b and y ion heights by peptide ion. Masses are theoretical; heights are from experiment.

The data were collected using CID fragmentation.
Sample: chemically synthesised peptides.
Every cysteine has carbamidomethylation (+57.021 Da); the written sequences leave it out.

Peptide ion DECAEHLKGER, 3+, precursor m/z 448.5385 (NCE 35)
175.1190, 2 (y1)
181.0951, 4 (y3++)
245.0768, 10 (b2)
301.6847, 2 (y5++)
361.1830, 5 (y3)
370.2141, 4 (y6++)
405.1075, 5 (b3)
434.7354, 7 (y7++)
470.2540, 21 (y8++)
489.2780, 2 (y4)
550.2693, 100 (y9++)
585.2482, 2 (b10++)

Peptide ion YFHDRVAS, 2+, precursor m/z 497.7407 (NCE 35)
177.0870, 1 (y2)
311.1390, 6 (b2)
342.6748, 100 (y6++)
360.1666, 3 (b5++)
409.7008, 16 (b6++)
416.2090, 12 (y7++)
432.2565, 9 (y4)
445.2194, 73 (b7++)
448.1979, 9 (b3)
547.2834, 17 (y5)
563.2249, 3 (b4)
684.3423, 32 (y6)
719.3260, 3 (b5)
818.3944, 5 (b6)
831.4108, 1 (y7)

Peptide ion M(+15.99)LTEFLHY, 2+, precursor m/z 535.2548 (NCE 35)
182.0812, 14 (y1)
261.1267, 51 (b2)
319.1401, 13 (y2)
354.6712, 26 (y5++)
362.1744, 13 (b3)
405.1951, 2 (y6++)
432.2242, 13 (y3)
444.7178, 41 (b7++)
461.7371, 1 (y7++)
491.2170, 8 (b4)
579.2925, 27 (y4)
638.2854, 3 (b5)
708.3351, 36 (y5)
751.3695, 4 (b6)
809.3828, 100 (y6)
888.4284, 12 (b7)
922.4669, 5 (y7)

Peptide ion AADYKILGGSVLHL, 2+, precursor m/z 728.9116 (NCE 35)
258.1085, 12 (b3)
269.1608, 24 (y2)
382.2449, 9 (y3)
421.1718, 14 (b4)
481.3133, 6 (y4)
488.7585, 1 (b10++)
518.8293, 9 (y10++)
538.2928, 2 (b11++)
549.2667, 14 (b5)
568.3453, 8 (y5)
594.8348, 2 (b12++)
600.3610, 74 (y11++)
625.3668, 26 (y6)
657.8745, 28 (y12++)
662.3508, 67 (b6)
663.3643, 87 (b13++)
682.3882, 100 (y7)
693.3930, 6 (y13++)
775.4349, 59 (b7)
795.4723, 96 (y8)
832.4564, 21 (b8)
889.4778, 7 (b9)
908.5564, 87 (y9)
976.5098, 7 (b10)
1036.6514, 21 (y10)
1075.5782, 14 (b11)
1188.6624, 56 (b12)
1199.7147, 3 (y11)
1314.7416, 2 (y12)

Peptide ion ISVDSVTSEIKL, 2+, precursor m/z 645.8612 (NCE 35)
201.1234, 10 (b2)
260.1969, 54 (y2)
300.1918, 3 (b3)
373.2809, 17 (y3)
415.2187, 20 (b4)
438.7555, 2 (y8++)
496.2690, 2 (y9++)
502.2508, 22 (b5)
545.8032, 24 (y10++)
580.3139, 33 (b11++)
589.3555, 51 (y5)
601.3192, 20 (b6)
690.4033, 85 (y6)
702.3668, 9 (b7)
789.3989, 28 (b8)
876.5037, 46 (y8)
918.4415, 23 (b9)
991.5306, 80 (y9)
1031.5255, 100 (b10)
1090.5990, 80 (y10)
1159.6205, 13 (b11)
1177.6311, 25 (y11)

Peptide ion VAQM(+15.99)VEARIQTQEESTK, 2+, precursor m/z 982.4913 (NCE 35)
464.2351, 2 (y4)
593.2777, 1 (y5)
822.3840, 3 (y7)
901.4560, 1 (b8)
932.9571, 2 (y16++)
950.4425, 100 (y8)
1014.5401, 1 (b9)
1142.5986, 3 (b10)
1243.6464, 1 (b11)
1290.6648, 2 (y11)
1371.7050, 2 (b12)
1500.7476, 1 (b13)
1629.7900, 1 (b14)

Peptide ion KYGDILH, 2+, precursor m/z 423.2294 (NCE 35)
156.0768, 51 (y1)
269.1608, 7 (y2)
292.1656, 6 (b2)
345.6947, 2 (b6++)
349.1870, 2 (b3)
359.1819, 2 (y6++)
382.2449, 16 (y3)
464.2140, 13 (b4)
497.2718, 2 (y4)
554.2933, 42 (y5)
577.2980, 4 (b5)
690.3821, 53 (b6)
717.3566, 100 (y6)

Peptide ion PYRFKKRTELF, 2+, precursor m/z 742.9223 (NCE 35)
261.1234, 4 (b2)
279.1703, 1 (y2)
333.1845, 1 (y5++)
397.2320, 1 (y6++)
410.7451, 5 (b6++)
417.2245, 14 (b3)
488.7956, 16 (b7++)
509.2606, 3 (y4)
534.8137, 3 (y8++)
539.3195, 16 (b8++)
564.2929, 11 (b4)
603.8408, 100 (b9++)
612.8642, 34 (y9++)
660.3828, 70 (b10++)
665.3617, 19 (y5)
692.3879, 19 (b5)
694.3959, 39 (y10++)
793.4567, 15 (y6)
820.4828, 14 (b6)
921.5516, 9 (y7)
976.5839, 3 (b7)
1068.6200, 32 (y8)